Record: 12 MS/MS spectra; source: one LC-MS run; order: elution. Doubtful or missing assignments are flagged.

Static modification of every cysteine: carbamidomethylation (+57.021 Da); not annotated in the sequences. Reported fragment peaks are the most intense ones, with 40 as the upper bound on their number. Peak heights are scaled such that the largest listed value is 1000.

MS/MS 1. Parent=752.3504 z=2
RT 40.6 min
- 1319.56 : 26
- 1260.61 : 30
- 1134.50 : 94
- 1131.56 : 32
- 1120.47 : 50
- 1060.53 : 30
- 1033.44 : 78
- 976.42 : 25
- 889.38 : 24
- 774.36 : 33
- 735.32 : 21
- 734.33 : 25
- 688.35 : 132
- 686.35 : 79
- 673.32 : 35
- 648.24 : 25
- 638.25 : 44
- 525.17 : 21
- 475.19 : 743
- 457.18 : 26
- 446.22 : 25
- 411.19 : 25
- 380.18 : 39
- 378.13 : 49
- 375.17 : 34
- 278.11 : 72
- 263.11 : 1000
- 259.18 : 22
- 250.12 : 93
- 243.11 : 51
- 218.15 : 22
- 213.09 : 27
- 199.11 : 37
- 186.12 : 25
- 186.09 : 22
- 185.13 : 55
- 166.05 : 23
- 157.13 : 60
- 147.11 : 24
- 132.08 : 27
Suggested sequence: ALGQTGSDTGGPEDAK
Confidence in the match: 90%
Protein: Prealbumin-like fold domain-containing protein (PM5, A0A8V0ZFY8)
Residues: 1182-1197
Organism: Gallus gallus
Neutral mass: 1502.686 Da
Fragment matches:
- 1319.56 : 26 = y14
- 1260.61 : 30 = n/a
- 1134.50 : 94 = y12
- 1131.56 : 32 = n/a
- 1120.47 : 50 = n/a
- 1060.53 : 30 = n/a
- 1033.44 : 78 = y11
- 976.42 : 25 = y10
- 889.38 : 24 = y9
- 774.36 : 33 = y8
- 735.32 : 21 = n/a
- 734.33 : 25 = n/a
- 688.35 : 132 = n/a
- 686.35 : 79 = n/a
- 673.32 : 35 = y7
- 648.24 : 25 = n/a
- 638.25 : 44 = n/a
- 525.17 : 21 = n/a
- 475.19 : 743 = n/a
- 457.18 : 26 = n/a
- 446.22 : 25 = n/a
- 411.19 : 25 = n/a
- 380.18 : 39 = n/a
- 378.13 : 49 = n/a
- 375.17 : 34 = n/a
- 278.11 : 72 = n/a
- 263.11 : 1000 = n/a
- 259.18 : 22 = n/a
- 250.12 : 93 = n/a
- 243.11 : 51 = n/a
- 218.15 : 22 = y2
- 213.09 : 27 = n/a
- 199.11 : 37 = n/a
- 186.12 : 25 = n/a
- 186.09 : 22 = n/a
- 185.13 : 55 = b2
- 166.05 : 23 = n/a
- 157.13 : 60 = a2
- 147.11 : 24 = y1
- 132.08 : 27 = n/a

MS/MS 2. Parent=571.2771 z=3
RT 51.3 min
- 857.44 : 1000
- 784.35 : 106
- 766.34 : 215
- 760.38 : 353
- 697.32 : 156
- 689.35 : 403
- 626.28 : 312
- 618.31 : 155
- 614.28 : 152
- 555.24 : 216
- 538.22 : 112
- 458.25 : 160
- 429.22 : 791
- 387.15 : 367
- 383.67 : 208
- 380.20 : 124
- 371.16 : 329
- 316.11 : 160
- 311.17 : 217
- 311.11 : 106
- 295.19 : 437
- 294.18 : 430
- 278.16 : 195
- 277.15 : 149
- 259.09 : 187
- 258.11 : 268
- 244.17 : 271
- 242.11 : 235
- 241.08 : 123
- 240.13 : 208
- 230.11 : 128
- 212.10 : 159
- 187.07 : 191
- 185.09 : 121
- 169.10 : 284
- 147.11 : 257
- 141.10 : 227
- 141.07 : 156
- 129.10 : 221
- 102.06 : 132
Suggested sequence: QEEPAAASAPAASSEAPK
Confidence in the match: 99%
Protein: Brain acid soluble protein 1 homolog (BASP1, P23614)
Residues: 116-133
Organism: Gallus gallus
Neutral mass: 1710.809 Da
Fragment matches:
- 857.44 : 1000 = y9
- 784.35 : 106 = b8
- 766.34 : 215 = b8-H2O
- 760.38 : 353 = y8
- 697.32 : 156 = b7
- 689.35 : 403 = y7
- 626.28 : 312 = b6
- 618.31 : 155 = y6
- 614.28 : 152 = n/a
- 555.24 : 216 = b5
- 538.22 : 112 = b5-NH3
- 458.25 : 160 = n/a
- 429.22 : 791 = y9^2
- 387.15 : 367 = b3
- 383.67 : 208 = n/a
- 380.20 : 124 = n/a
- 371.16 : 329 = n/a
- 316.11 : 160 = n/a
- 311.17 : 217 = internal-PAAA
- 311.11 : 106 = n/a
- 295.19 : 437 = n/a
- 294.18 : 430 = n/a
- 278.16 : 195 = n/a
- 277.15 : 149 = n/a
- 259.09 : 187 = internal-EE
- 258.11 : 268 = b2
- 244.17 : 271 = y2
- 242.11 : 235 = n/a
- 241.08 : 123 = b2-NH3
- 240.13 : 208 = internal-PAA
- 230.11 : 128 = a2
- 212.10 : 159 = n/a
- 187.07 : 191 = n/a
- 185.09 : 121 = n/a
- 169.10 : 284 = internal-PA
- 147.11 : 257 = y1
- 141.10 : 227 = internal-PA-CO
- 141.07 : 156 = n/a
- 129.10 : 221 = y1-H2O
- 102.06 : 132 = imm(E)

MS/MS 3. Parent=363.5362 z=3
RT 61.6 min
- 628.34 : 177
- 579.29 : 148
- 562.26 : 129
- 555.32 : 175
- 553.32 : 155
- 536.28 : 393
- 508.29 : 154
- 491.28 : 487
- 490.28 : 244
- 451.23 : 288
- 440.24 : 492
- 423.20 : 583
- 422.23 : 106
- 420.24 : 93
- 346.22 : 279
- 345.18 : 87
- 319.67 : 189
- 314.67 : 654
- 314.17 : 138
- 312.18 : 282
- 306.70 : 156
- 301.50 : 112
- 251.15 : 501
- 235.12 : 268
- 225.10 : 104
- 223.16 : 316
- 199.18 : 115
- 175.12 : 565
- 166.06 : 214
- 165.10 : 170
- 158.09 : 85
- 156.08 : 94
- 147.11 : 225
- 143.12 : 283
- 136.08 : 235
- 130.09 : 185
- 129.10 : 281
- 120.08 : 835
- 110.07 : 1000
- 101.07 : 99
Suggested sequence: HIGDLLQHR
Confidence in the match: 99%
Neutral mass: 1087.587 Da
Fragment matches:
- 628.34 : 177 = n/a
- 579.29 : 148 = n/a
- 562.26 : 129 = n/a
- 555.32 : 175 = n/a
- 553.32 : 155 = y4
- 536.28 : 393 = b5
- 508.29 : 154 = a5
- 491.28 : 487 = n/a
- 490.28 : 244 = n/a
- 451.23 : 288 = n/a
- 440.24 : 492 = y3
- 423.20 : 583 = b4
- 422.23 : 106 = y3-H2O
- 420.24 : 93 = n/a
- 346.22 : 279 = n/a
- 345.18 : 87 = n/a
- 319.67 : 189 = n/a
- 314.67 : 654 = n/a
- 314.17 : 138 = n/a
- 312.18 : 282 = y2
- 306.70 : 156 = n/a
- 301.50 : 112 = n/a
- 251.15 : 501 = b2
- 235.12 : 268 = n/a
- 225.10 : 104 = n/a
- 223.16 : 316 = a2
- 199.18 : 115 = n/a
- 175.12 : 565 = y1
- 166.06 : 214 = n/a
- 165.10 : 170 = n/a
- 158.09 : 85 = y1-NH3
- 156.08 : 94 = n/a
- 147.11 : 225 = n/a
- 143.12 : 283 = n/a
- 136.08 : 235 = n/a
- 130.09 : 185 = n/a
- 129.10 : 281 = n/a
- 120.08 : 835 = n/a
- 110.07 : 1000 = imm(H)
- 101.07 : 99 = imm(Q)

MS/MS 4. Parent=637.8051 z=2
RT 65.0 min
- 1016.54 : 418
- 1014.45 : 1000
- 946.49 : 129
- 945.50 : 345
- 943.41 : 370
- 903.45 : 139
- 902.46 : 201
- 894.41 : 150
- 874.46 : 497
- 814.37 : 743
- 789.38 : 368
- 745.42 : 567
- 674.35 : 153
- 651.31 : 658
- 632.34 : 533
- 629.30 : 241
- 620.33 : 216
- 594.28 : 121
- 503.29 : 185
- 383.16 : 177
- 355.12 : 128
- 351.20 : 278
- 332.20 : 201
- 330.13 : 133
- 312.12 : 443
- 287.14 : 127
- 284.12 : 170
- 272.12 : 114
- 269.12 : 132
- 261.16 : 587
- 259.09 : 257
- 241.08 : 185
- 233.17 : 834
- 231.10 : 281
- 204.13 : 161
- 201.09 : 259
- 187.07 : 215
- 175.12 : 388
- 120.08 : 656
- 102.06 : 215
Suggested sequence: FLAEYGSGTSSR
Confidence in the match: 99%
Neutral mass: 1273.596 Da
Fragment matches:
- 1016.54 : 418 = n/a
- 1014.45 : 1000 = y10
- 946.49 : 129 = n/a
- 945.50 : 345 = n/a
- 943.41 : 370 = y9
- 903.45 : 139 = n/a
- 902.46 : 201 = n/a
- 894.41 : 150 = n/a
- 874.46 : 497 = n/a
- 814.37 : 743 = y8
- 789.38 : 368 = n/a
- 745.42 : 567 = n/a
- 674.35 : 153 = n/a
- 651.31 : 658 = y7
- 632.34 : 533 = n/a
- 629.30 : 241 = n/a
- 620.33 : 216 = n/a
- 594.28 : 121 = y6
- 503.29 : 185 = n/a
- 383.16 : 177 = n/a
- 355.12 : 128 = n/a
- 351.20 : 278 = n/a
- 332.20 : 201 = b3
- 330.13 : 133 = n/a
- 312.12 : 443 = n/a
- 287.14 : 127 = n/a
- 284.12 : 170 = n/a
- 272.12 : 114 = n/a
- 269.12 : 132 = n/a
- 261.16 : 587 = b2
- 259.09 : 257 = n/a
- 241.08 : 185 = n/a
- 233.17 : 834 = a2
- 231.10 : 281 = n/a
- 204.13 : 161 = n/a
- 201.09 : 259 = internal-AE
- 187.07 : 215 = n/a
- 175.12 : 388 = y1
- 120.08 : 656 = imm(F)
- 102.06 : 215 = imm(E)
Likely interfering peptide: EEAAEIEQTVR (2+, m/z 637.82): 259.09 b2 | 330.13 b3 | 503.29 y4 | 632.34 y5 | 745.42 y6 | 874.46 y7 | 945.50 y8 | 1016.54 y9

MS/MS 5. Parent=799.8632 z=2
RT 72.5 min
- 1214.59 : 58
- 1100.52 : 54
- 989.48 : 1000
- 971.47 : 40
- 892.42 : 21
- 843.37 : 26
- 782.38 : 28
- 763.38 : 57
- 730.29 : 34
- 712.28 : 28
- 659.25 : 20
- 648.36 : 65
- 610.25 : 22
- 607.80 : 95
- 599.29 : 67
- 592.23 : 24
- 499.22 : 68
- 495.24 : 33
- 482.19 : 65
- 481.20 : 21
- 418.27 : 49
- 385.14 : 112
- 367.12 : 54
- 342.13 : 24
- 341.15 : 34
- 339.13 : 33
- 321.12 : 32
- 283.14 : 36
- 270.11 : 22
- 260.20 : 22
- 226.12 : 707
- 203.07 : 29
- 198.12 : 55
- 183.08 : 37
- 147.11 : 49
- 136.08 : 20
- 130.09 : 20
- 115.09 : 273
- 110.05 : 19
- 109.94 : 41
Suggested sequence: FYTSWNQEATSHK
Confidence in the match: 60%
Neutral mass: 1597.712 Da
Fragment matches:
- 1214.59 : 58 = n/a
- 1100.52 : 54 = y9
- 989.48 : 1000 = n/a
- 971.47 : 40 = n/a
- 892.42 : 21 = n/a
- 843.37 : 26 = n/a
- 782.38 : 28 = y7-H2O
- 763.38 : 57 = n/a
- 730.29 : 34 = n/a
- 712.28 : 28 = n/a
- 659.25 : 20 = n/a
- 648.36 : 65 = n/a
- 610.25 : 22 = n/a
- 607.80 : 95 = n/a
- 599.29 : 67 = n/a
- 592.23 : 24 = n/a
- 499.22 : 68 = b4
- 495.24 : 33 = n/a
- 482.19 : 65 = n/a
- 481.20 : 21 = b4-H2O
- 418.27 : 49 = n/a
- 385.14 : 112 = n/a
- 367.12 : 54 = n/a
- 342.13 : 24 = n/a
- 341.15 : 34 = n/a
- 339.13 : 33 = n/a
- 321.12 : 32 = n/a
- 283.14 : 36 = a2
- 270.11 : 22 = n/a
- 260.20 : 22 = n/a
- 226.12 : 707 = n/a
- 203.07 : 29 = n/a
- 198.12 : 55 = n/a
- 183.08 : 37 = n/a
- 147.11 : 49 = y1
- 136.08 : 20 = imm(Y)
- 130.09 : 20 = y1-NH3
- 115.09 : 273 = n/a
- 110.05 : 19 = n/a
- 109.94 : 41 = n/a

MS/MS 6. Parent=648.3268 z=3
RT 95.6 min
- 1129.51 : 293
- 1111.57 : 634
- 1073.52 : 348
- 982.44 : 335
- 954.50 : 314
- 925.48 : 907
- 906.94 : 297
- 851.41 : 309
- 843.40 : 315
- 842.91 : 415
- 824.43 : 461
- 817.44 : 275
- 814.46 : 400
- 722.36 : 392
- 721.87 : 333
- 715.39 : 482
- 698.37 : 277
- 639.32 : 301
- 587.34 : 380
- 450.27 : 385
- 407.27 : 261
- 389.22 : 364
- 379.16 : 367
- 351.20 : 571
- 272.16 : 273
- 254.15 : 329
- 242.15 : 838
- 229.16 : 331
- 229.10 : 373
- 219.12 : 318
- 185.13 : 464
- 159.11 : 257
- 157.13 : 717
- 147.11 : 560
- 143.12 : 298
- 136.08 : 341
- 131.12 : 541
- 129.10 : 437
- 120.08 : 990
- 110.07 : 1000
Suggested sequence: LQQMHAESGFVQHVGFK
Confidence in the match: 99%
Protein: ZZ-type zinc finger-containing protein 3 (ZZZ3, F1NID3)
Residues: 808-824
Organism: Gallus gallus
Neutral mass: 1941.959 Da
Fragment matches:
- 1129.51 : 293 = b10
- 1111.57 : 634 = n/a
- 1073.52 : 348 = n/a
- 982.44 : 335 = b9
- 954.50 : 314 = n/a
- 925.48 : 907 = n/a
- 906.94 : 297 = y16-NH3^2
- 851.41 : 309 = y15^2
- 843.40 : 315 = n/a
- 842.91 : 415 = y15-NH3^2
- 824.43 : 461 = n/a
- 817.44 : 275 = n/a
- 814.46 : 400 = y7
- 722.36 : 392 = n/a
- 721.87 : 333 = y13^2
- 715.39 : 482 = y6
- 698.37 : 277 = y6-NH3
- 639.32 : 301 = n/a
- 587.34 : 380 = y5
- 450.27 : 385 = y4
- 407.27 : 261 = n/a
- 389.22 : 364 = n/a
- 379.16 : 367 = n/a
- 351.20 : 571 = y3
- 272.16 : 273 = n/a
- 254.15 : 329 = n/a
- 242.15 : 838 = b2
- 229.16 : 331 = n/a
- 229.10 : 373 = n/a
- 219.12 : 318 = n/a
- 185.13 : 464 = n/a
- 159.11 : 257 = n/a
- 157.13 : 717 = n/a
- 147.11 : 560 = y1
- 143.12 : 298 = n/a
- 136.08 : 341 = n/a
- 131.12 : 541 = n/a
- 129.10 : 437 = y1-H2O
- 120.08 : 990 = imm(F)
- 110.07 : 1000 = imm(H)

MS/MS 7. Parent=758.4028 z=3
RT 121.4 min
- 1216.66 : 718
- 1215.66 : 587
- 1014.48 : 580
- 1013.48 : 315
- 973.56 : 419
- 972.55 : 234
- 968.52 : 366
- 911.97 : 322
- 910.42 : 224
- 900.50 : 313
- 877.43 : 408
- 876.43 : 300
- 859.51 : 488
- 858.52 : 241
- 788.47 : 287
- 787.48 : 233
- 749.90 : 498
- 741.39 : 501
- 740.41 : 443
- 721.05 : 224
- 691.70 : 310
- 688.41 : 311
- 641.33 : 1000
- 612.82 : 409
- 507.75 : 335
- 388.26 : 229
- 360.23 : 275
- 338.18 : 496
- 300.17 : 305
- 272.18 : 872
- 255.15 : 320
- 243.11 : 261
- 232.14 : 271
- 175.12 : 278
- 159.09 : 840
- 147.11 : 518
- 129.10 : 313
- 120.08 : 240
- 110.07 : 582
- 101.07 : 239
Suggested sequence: ISHLEVENQNLHSVVADLQK
Confidence in the match: 60%
Neutral mass: 2272.187 Da
Fragment matches:
- 1216.66 : 718 = n/a
- 1215.66 : 587 = n/a
- 1014.48 : 580 = n/a
- 1013.48 : 315 = n/a
- 973.56 : 419 = n/a
- 972.55 : 234 = n/a
- 968.52 : 366 = y17^2
- 911.97 : 322 = y16^2
- 910.42 : 224 = n/a
- 900.50 : 313 = n/a
- 877.43 : 408 = n/a
- 876.43 : 300 = n/a
- 859.51 : 488 = n/a
- 858.52 : 241 = n/a
- 788.47 : 287 = n/a
- 787.48 : 233 = n/a
- 749.90 : 498 = n/a
- 741.39 : 501 = n/a
- 740.41 : 443 = n/a
- 721.05 : 224 = n/a
- 691.70 : 310 = y18^3
- 688.41 : 311 = n/a
- 641.33 : 1000 = n/a
- 612.82 : 409 = n/a
- 507.75 : 335 = n/a
- 388.26 : 229 = y3
- 360.23 : 275 = n/a
- 338.18 : 496 = b3
- 300.17 : 305 = n/a
- 272.18 : 872 = n/a
- 255.15 : 320 = n/a
- 243.11 : 261 = n/a
- 232.14 : 271 = n/a
- 175.12 : 278 = n/a
- 159.09 : 840 = n/a
- 147.11 : 518 = y1
- 129.10 : 313 = y1-H2O
- 120.08 : 240 = n/a
- 110.07 : 582 = imm(H)
- 101.07 : 239 = imm(Q)

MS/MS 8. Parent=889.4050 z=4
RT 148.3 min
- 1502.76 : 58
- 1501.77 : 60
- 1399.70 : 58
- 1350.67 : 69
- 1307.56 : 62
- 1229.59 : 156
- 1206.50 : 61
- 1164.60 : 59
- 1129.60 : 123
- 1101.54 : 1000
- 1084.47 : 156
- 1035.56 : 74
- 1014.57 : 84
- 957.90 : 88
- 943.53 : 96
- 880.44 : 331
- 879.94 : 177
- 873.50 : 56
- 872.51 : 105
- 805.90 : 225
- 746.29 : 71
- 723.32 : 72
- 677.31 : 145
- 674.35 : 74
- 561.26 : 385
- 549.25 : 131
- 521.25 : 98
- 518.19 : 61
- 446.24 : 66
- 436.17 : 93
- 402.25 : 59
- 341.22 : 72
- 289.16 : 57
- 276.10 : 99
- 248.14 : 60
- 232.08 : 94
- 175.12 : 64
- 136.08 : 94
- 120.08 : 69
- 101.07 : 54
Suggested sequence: FPPLGGGGGIGYEANPGVGQAAM(ox)SGSMMGSDMRPER
Confidence in the match: 15%
Other contenders: FPPLGGGGGIGYEANPGVGQAAMSGSMM(ox)GSDMRPER [15%]; FPPLGGGGGIGYEANPGVGQAAMSGSM(ox)MGSDMRPER [15%]; FPPLGGGGGIGYEANPGVGQAAMSGSMMGSDM(ox)RPER [15%]
Neutral mass: 3553.591 Da
Fragment matches for the first candidate:
- 1502.76 : 58 = n/a
- 1501.77 : 60 = n/a
- 1399.70 : 58 = n/a
- 1350.67 : 69 = n/a
- 1307.56 : 62 = n/a
- 1229.59 : 156 = n/a
- 1206.50 : 61 = n/a
- 1164.60 : 59 = n/a
- 1129.60 : 123 = n/a
- 1101.54 : 1000 = n/a
- 1084.47 : 156 = y21^2
- 1035.56 : 74 = n/a
- 1014.57 : 84 = n/a
- 957.90 : 88 = y18^2
- 943.53 : 96 = n/a
- 880.44 : 331 = n/a
- 879.94 : 177 = n/a
- 873.50 : 56 = n/a
- 872.51 : 105 = n/a
- 805.90 : 225 = n/a
- 746.29 : 71 = n/a
- 723.32 : 72 = y21^3
- 677.31 : 145 = n/a
- 674.35 : 74 = n/a
- 561.26 : 385 = n/a
- 549.25 : 131 = n/a
- 521.25 : 98 = n/a
- 518.19 : 61 = n/a
- 446.24 : 66 = n/a
- 436.17 : 93 = n/a
- 402.25 : 59 = n/a
- 341.22 : 72 = n/a
- 289.16 : 57 = n/a
- 276.10 : 99 = n/a
- 248.14 : 60 = n/a
- 232.08 : 94 = n/a
- 175.12 : 64 = y1
- 136.08 : 94 = imm(Y)
- 120.08 : 69 = imm(F)
- 101.07 : 54 = imm(Q)

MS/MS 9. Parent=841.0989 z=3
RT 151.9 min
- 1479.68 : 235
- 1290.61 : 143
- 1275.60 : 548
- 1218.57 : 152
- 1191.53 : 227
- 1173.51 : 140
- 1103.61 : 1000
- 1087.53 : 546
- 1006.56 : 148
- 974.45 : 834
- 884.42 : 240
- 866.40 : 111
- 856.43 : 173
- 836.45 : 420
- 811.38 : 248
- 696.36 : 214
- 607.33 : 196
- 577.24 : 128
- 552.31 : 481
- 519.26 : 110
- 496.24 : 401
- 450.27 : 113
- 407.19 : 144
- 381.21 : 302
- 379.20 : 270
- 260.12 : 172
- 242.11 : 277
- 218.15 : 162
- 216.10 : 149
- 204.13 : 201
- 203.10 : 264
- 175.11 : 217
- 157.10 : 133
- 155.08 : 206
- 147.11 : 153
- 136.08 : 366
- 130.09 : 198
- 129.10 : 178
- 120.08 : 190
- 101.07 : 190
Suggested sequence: YGGPPPDTVYSGVQPGIGTEVFVGK
Confidence in the match: 90%
Protein: Heteroous nuclear ribonucleoprotein R (HNRNPR, A0A8V0YGA1)
Residues: 182-206
Organism: Gallus gallus
Neutral mass: 2520.275 Da
Fragment matches:
- 1479.68 : 235 = n/a
- 1290.61 : 143 = b13
- 1275.60 : 548 = n/a
- 1218.57 : 152 = n/a
- 1191.53 : 227 = b12
- 1173.51 : 140 = b12-H2O
- 1103.61 : 1000 = y11
- 1087.53 : 546 = n/a
- 1006.56 : 148 = y10
- 974.45 : 834 = n/a
- 884.42 : 240 = b9
- 866.40 : 111 = b9-H2O
- 856.43 : 173 = a9
- 836.45 : 420 = y8
- 811.38 : 248 = n/a
- 696.36 : 214 = n/a
- 607.33 : 196 = y12-H2O^2
- 577.24 : 128 = n/a
- 552.31 : 481 = y11^2
- 519.26 : 110 = n/a
- 496.24 : 401 = n/a
- 450.27 : 113 = y4
- 407.19 : 144 = internal-PPPD
- 381.21 : 302 = y7-H2O^2
- 379.20 : 270 = n/a
- 260.12 : 172 = n/a
- 242.11 : 277 = n/a
- 218.15 : 162 = n/a
- 216.10 : 149 = n/a
- 204.13 : 201 = y2
- 203.10 : 264 = n/a
- 175.11 : 217 = n/a
- 157.10 : 133 = internal-GV
- 155.08 : 206 = internal-GP
- 147.11 : 153 = y1
- 136.08 : 366 = imm(Y)
- 130.09 : 198 = y1-NH3
- 129.10 : 178 = y1-H2O
- 120.08 : 190 = imm(F)
- 101.07 : 190 = imm(Q)

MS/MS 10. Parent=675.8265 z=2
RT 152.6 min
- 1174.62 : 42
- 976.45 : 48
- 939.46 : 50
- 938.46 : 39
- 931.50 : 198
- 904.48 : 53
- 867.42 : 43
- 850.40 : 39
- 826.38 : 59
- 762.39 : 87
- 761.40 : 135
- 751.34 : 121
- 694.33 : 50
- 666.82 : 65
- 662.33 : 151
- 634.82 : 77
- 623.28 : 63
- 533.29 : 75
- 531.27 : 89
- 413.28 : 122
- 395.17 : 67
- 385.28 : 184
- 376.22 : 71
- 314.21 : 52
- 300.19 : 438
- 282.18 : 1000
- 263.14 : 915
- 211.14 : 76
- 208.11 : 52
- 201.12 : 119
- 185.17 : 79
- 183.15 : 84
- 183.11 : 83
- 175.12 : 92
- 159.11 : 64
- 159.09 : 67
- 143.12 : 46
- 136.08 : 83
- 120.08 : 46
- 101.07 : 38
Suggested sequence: QPWLEFDM(ox)LR
Confidence in the match: 90%
Protein: Large ribosomal subunit protein bL19m (MRPL19, A0A8V0XZI9)
Residues: 240-249
Organism: Gallus gallus
Neutral mass: 1349.638 Da
Fragment matches:
- 1174.62 : 42 = n/a
- 976.45 : 48 = n/a
- 939.46 : 50 = y7
- 938.46 : 39 = n/a
- 931.50 : 198 = n/a
- 904.48 : 53 = n/a
- 867.42 : 43 = n/a
- 850.40 : 39 = n/a
- 826.38 : 59 = y6
- 762.39 : 87 = n/a
- 761.40 : 135 = n/a
- 751.34 : 121 = n/a
- 694.33 : 50 = n/a
- 666.82 : 65 = precursor-H2O^2
- 662.33 : 151 = n/a
- 634.82 : 77 = n/a
- 623.28 : 63 = n/a
- 533.29 : 75 = n/a
- 531.27 : 89 = n/a
- 413.28 : 122 = n/a
- 395.17 : 67 = b3-NH3
- 385.28 : 184 = n/a
- 376.22 : 71 = n/a
- 314.21 : 52 = n/a
- 300.19 : 438 = n/a
- 282.18 : 1000 = n/a
- 263.14 : 915 = n/a
- 211.14 : 76 = n/a
- 208.11 : 52 = b2-H2O
- 201.12 : 119 = n/a
- 185.17 : 79 = n/a
- 183.15 : 84 = n/a
- 183.11 : 83 = n/a
- 175.12 : 92 = y1
- 159.11 : 64 = n/a
- 159.09 : 67 = imm(W)
- 143.12 : 46 = n/a
- 136.08 : 83 = n/a
- 120.08 : 46 = imm(F)
- 101.07 : 38 = a1

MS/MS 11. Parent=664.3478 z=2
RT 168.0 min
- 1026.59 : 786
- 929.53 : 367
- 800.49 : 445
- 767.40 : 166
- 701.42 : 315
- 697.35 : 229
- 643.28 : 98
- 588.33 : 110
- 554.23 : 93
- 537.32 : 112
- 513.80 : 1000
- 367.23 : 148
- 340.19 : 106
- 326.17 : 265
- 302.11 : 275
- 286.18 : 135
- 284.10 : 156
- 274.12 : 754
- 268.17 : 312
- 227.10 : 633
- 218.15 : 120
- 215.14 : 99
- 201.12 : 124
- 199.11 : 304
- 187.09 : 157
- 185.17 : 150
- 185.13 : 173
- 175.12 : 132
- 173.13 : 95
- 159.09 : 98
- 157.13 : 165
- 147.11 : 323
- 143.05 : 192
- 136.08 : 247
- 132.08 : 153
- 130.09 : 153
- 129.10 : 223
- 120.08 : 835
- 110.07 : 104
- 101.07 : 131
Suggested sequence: DWPEVLQEAIK
Confidence in the match: 98%
Protein: HEAT repeat-containing protein 1 (HEATR1, A0A8V0Y8Z0)
Residues: 718-728
Organism: Gallus gallus
Neutral mass: 1326.681 Da
Fragment matches:
- 1026.59 : 786 = y9
- 929.53 : 367 = y8
- 800.49 : 445 = y7
- 767.40 : 166 = n/a
- 701.42 : 315 = y6
- 697.35 : 229 = n/a
- 643.28 : 98 = n/a
- 588.33 : 110 = y5
- 554.23 : 93 = n/a
- 537.32 : 112 = n/a
- 513.80 : 1000 = y9^2
- 367.23 : 148 = n/a
- 340.19 : 106 = n/a
- 326.17 : 265 = internal-PEV
- 302.11 : 275 = b2
- 286.18 : 135 = n/a
- 284.10 : 156 = b2-H2O
- 274.12 : 754 = a2
- 268.17 : 312 = n/a
- 227.10 : 633 = internal-PE
- 218.15 : 120 = n/a
- 215.14 : 99 = n/a
- 201.12 : 124 = n/a
- 199.11 : 304 = internal-PE-CO
- 187.09 : 157 = n/a
- 185.17 : 150 = n/a
- 185.13 : 173 = internal-AI
- 175.12 : 132 = n/a
- 173.13 : 95 = n/a
- 159.09 : 98 = imm(W)
- 157.13 : 165 = internal-AI-CO
- 147.11 : 323 = y1
- 143.05 : 192 = n/a
- 136.08 : 247 = n/a
- 132.08 : 153 = n/a
- 130.09 : 153 = y1-NH3
- 129.10 : 223 = y1-H2O
- 120.08 : 835 = n/a
- 110.07 : 104 = n/a
- 101.07 : 131 = imm(Q)

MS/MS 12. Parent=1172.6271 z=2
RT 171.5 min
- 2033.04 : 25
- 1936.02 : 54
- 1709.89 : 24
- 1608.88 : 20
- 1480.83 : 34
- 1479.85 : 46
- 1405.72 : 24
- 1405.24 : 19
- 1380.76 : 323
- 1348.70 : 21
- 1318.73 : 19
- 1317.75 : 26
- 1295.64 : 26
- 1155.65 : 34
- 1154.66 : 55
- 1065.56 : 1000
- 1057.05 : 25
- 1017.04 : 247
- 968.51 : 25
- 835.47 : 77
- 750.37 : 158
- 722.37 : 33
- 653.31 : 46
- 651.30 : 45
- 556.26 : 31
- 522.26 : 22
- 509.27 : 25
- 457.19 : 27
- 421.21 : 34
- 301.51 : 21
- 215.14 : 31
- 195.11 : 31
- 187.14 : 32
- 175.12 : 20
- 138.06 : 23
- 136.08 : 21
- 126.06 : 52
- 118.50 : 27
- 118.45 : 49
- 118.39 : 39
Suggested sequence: TIPPPETEVPATYIPISVTYR
Confidence in the match: 90%
Protein: BAG cochaperone 3 (BAG3, A0A8V0X9C2)
Residues: 312-332
Organism: Gallus gallus
Neutral mass: 2343.240 Da
Fragment matches:
- 2033.04 : 25 = y18
- 1936.02 : 54 = y17
- 1709.89 : 24 = y15
- 1608.88 : 20 = y14
- 1480.83 : 34 = n/a
- 1479.85 : 46 = y13
- 1405.72 : 24 = n/a
- 1405.24 : 19 = n/a
- 1380.76 : 323 = y12
- 1348.70 : 21 = n/a
- 1318.73 : 19 = n/a
- 1317.75 : 26 = n/a
- 1295.64 : 26 = n/a
- 1155.65 : 34 = n/a
- 1154.66 : 55 = n/a
- 1065.56 : 1000 = y19^2
- 1057.05 : 25 = y19-NH3^2
- 1017.04 : 247 = y18^2
- 968.51 : 25 = y17^2
- 835.47 : 77 = y7
- 750.37 : 158 = n/a
- 722.37 : 33 = n/a
- 653.31 : 46 = internal-PPETEV
- 651.30 : 45 = internal-PPPETE
- 556.26 : 31 = internal-PETEV
- 522.26 : 22 = internal-PPPET
- 509.27 : 25 = n/a
- 457.19 : 27 = internal-PETE
- 421.21 : 34 = y3-H2O
- 301.51 : 21 = n/a
- 215.14 : 31 = b2
- 195.11 : 31 = internal-PP
- 187.14 : 32 = a2
- 175.12 : 20 = y1
- 138.06 : 23 = n/a
- 136.08 : 21 = imm(Y)
- 126.06 : 52 = n/a
- 118.50 : 27 = n/a
- 118.45 : 49 = n/a
- 118.39 : 39 = n/a

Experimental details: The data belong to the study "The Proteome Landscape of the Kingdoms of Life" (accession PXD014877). A survey of the proteomes of about 100 taxonomically diverse organisms from all kingdoms of life (bacteria, archaea, protists, fungi, plants, animals), measured with one standardized workflow using a microstructured chromatography column. Eukaryotic digests were split into 8 high-pH reversed-phase fractions, while prokaryotes were measured as single runs. The data are used to compare proteome composition across species and to train peptide property prediction. Automated in-StageTip (PreOmics iST) lysis, reduction and alkylation at 95 °C, trypsin/LysC digestion; eukaryotic peptides fractionated into 8 high-pH reversed-phase fractions; nanoLC on uPAC micropillar columns, label-free DDA on Q Exactive HF-X. Sample conditions: organism: Gallus gallus; fraction: high-pH fraction 7. The proteins had been digested by trypsin. The data were collected using HCD fragmentation.